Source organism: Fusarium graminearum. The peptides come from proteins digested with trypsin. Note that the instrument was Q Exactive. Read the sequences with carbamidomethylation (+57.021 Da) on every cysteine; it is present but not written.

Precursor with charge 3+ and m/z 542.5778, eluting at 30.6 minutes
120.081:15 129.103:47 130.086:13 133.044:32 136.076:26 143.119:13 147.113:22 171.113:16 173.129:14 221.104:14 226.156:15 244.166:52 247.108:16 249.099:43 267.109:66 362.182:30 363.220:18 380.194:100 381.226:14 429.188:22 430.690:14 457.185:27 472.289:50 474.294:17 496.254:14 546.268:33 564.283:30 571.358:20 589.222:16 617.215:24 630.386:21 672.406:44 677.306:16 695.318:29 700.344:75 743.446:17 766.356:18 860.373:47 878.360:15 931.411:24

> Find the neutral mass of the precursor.
Neutral mass = 3 × (m/z − 1.00728) = 1624.712 Da.

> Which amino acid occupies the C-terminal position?
Lysine [K].

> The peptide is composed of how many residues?
It has 14 residues.

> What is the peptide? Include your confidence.
EHLPSMACGFDHPK - almost certain

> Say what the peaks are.
b3: 380.19
y6: 700.34
b2: 267.11
y2: 244.17
y7: 860.37
y1-H2O: 129.10
b2-H2O: 249.10
b5-H2O: 546.27
imm(C(cam)): 133.04
b3-H2O: 362.18
b5: 564.28
b6: 695.32
internal GFDH: 457.19
y8: 931.41
y1: 147.11
b7: 766.36
b6-H2O: 677.31
imm(F): 120.08
y2-H2O: 226.16
y3: 381.23
y4: 496.25
y7^2: 430.69
y1-NH3: 130.09

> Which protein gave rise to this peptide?
Uncharacterized protein (MDCFG202_LOCUS434260, A0A4U9EL66, Gibberella zeae), residues 227 to 240 (not unique: other genes encoding it, 1).